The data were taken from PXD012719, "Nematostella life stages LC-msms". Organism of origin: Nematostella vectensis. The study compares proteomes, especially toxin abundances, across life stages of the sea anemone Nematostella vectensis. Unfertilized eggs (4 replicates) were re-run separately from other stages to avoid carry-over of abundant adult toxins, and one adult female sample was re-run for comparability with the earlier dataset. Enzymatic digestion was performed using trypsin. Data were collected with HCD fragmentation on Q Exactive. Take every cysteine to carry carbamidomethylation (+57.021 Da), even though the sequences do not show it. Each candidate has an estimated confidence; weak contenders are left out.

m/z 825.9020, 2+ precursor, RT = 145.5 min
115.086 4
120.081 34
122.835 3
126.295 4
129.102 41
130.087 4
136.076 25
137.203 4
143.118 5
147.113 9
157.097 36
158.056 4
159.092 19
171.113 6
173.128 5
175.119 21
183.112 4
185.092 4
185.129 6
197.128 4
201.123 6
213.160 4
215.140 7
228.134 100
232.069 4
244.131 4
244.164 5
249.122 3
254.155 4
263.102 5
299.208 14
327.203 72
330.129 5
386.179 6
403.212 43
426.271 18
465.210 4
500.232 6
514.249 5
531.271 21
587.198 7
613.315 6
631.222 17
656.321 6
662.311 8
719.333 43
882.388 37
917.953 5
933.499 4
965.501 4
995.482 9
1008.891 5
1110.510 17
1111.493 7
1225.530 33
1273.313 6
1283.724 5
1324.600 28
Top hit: (carb)-LAVVDDLYGMQPMR
Confidence: 90%
PTMs: carbamylation on the N-terminus | Precursor error: -0.7 ppm | Intensity explained: 72% | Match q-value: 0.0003 | Protein: Asparagine synthetase [glutamine-hydrolyzing] (NEMVEDRAFT_v1g163815, A7RXD3) | Residues: 49-62 | Taxon: Nematostella vectensis | Neutral mass: 1649.789 Da | Order not fixed by the main ion series: P12-M13
Explained peaks: 129.102 -> a1+ | 136.076 -> imm. Y | 143.118 -> int AV-CO | 157.097 -> b1+ | 171.113 -> int AV | 175.119 -> y1+ | 228.134 -> b2+ | 299.208 -> a3+ | 327.203 -> b3+ | 330.129 -> int VDD | 403.212 -> y3+ | 426.271 -> b4+ | 514.249 -> y4-NH3+ | 531.271 -> y4+ | 656.321 -> b6+ | 662.311 -> y5+ | 719.333 -> y6+ | 882.388 -> y7+ | 995.482 -> y8+ | 1110.510 -> y9+ | 1225.530 -> y10+ | 1324.600 -> y11+